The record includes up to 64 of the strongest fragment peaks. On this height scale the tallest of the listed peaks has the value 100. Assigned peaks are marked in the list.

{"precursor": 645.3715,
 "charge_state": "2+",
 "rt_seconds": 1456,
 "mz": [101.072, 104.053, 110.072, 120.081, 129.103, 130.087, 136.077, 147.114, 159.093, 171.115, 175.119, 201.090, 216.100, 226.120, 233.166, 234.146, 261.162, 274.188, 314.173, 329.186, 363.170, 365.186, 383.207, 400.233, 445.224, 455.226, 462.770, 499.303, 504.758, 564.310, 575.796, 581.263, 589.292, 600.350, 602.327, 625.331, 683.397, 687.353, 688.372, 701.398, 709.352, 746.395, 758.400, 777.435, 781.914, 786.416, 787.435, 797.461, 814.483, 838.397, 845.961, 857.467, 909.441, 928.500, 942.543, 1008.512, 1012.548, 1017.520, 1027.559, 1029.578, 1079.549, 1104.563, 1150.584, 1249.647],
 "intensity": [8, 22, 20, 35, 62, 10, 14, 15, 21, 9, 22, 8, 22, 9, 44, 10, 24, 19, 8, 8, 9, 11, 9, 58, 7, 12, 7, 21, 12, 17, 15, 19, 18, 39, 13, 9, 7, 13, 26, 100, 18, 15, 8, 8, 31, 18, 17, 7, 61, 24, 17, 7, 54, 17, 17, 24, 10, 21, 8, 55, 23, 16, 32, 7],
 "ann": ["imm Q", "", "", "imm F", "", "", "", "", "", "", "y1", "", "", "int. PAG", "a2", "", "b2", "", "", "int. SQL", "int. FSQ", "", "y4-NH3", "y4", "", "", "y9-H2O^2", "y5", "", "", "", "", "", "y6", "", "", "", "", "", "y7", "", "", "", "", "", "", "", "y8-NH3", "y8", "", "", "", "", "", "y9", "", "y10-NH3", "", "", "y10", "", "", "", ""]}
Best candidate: LFSQLTTVPAGR
Reliability: high
PTMs: none
Intensity explained: 41%
Neutral mass: 1288.728 Da
Order not shown by the fragments: L1-F2, P9-G11
Probably co-isolated: MNKAELVAAVAEKTDMSK [z=3] - y1 = 147.114, y2 = 234.146, y3 = 365.186, b4 = 445.224, y5 = 581.263, b6 = 687.353, y7 = 838.397, y8 = 909.441, b9 = 928.500, y9 = 1008.512, y10 = 1079.549, y11 = 1150.584, y12 = 1249.647

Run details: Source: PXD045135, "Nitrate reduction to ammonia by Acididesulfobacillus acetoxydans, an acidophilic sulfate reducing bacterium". Biological source: Acididesulfobacillus acetoxydans. Sample details: strain: DSM 29876; material: cells; medium: anoxic basal medium with glycerol and yeast extract; time: mid-exponential phase; treatment: nitrate as electron acceptor (20 mM nitrate). Proteolytic enzyme: trypsin. Peptides were fragmented with HCD and the spectra were recorded on Orbitrap Exploris 480.